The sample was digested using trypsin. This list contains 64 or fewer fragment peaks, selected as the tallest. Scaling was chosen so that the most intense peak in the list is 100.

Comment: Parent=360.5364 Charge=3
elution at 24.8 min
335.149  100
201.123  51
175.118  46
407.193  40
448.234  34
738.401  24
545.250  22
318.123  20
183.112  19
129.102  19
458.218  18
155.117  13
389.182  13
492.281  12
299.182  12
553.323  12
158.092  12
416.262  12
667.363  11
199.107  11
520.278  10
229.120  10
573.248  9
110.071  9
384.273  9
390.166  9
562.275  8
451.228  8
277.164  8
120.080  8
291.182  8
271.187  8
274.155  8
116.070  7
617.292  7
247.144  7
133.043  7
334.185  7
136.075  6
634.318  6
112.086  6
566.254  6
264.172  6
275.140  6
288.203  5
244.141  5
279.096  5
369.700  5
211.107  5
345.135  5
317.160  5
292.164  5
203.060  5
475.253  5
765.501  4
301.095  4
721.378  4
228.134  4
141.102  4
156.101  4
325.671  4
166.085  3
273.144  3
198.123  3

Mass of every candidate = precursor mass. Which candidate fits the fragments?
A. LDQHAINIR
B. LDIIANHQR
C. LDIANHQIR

Best fit: C

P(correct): 0.99
Ions assigned:
ion	m/z
y1	175.118
y2	288.203
y3	416.262
y4	553.323
y4++	277.164
y5	667.363
y5++	334.185
y6	738.401
y6++	369.700
b2	229.120
y1-NH3	158.092
y5-NH3++	325.671
y6-NH3	721.378
b2-H2O	211.107
a2	201.123
imm(H)	110.071
imm(R-NH3)	112.086